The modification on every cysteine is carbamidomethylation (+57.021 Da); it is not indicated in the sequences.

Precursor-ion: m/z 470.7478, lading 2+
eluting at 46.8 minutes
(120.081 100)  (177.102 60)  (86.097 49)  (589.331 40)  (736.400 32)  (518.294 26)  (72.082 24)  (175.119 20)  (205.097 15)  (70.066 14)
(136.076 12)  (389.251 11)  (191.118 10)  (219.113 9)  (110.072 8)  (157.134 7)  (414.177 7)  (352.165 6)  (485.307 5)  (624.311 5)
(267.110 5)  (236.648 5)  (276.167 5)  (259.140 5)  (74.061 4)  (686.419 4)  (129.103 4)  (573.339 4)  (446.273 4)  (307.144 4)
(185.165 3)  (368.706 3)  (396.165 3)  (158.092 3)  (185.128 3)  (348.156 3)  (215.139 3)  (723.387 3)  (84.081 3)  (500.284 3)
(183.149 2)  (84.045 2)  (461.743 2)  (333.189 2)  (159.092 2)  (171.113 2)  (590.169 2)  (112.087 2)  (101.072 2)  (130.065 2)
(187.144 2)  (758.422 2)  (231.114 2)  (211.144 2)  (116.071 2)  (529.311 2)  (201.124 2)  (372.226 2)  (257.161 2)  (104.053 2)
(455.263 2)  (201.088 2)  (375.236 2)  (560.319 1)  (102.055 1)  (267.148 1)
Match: GFFAEITR
Estimated confidence: 0.99
Chemical formula: C44H65N11O12
Mass error: -0.4 ppm
Bond coverage: 6 of 7
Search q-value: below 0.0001
Protein: 3-oxoacyl-[acyl-carrier-protein] reductase (FRAAL3528, Q0RJY9)
Location: 90-97
Ion assignments: 120.081 is imm(F) | 177.102 is a2 | 86.097 is imm(L/I) | 589.331 is y5 | 736.400 is y6 | 518.294 is y4 | 175.119 is y1 | 205.097 is b2 | 389.251 is y3 | 191.118 is int FA-CO | 219.113 is int FA | 352.165 is b3 | 276.167 is y2 | 259.140 is y2-NH3 | 74.061 is imm(T) | 368.706 is y6 2+ | 158.092 is y1-NH3 | 348.156 is int FAE | 215.139 is int IT | 500.284 is y4-H2O | 84.045 is imm(E-H2O) | 461.743 is precursor-H2O 2+ | 112.087 is imm(R-NH3) | 187.144 is int IT-CO | 372.226 is y3-NH3 | 201.088 is int AE | 102.055 is imm(E)

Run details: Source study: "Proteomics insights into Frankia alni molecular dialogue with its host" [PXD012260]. The sample under study is from Frankia alni ACN14a. Experimental condition: strain: ACN14a. Digested with trypsin. The mass spectrometer was Q Exactive.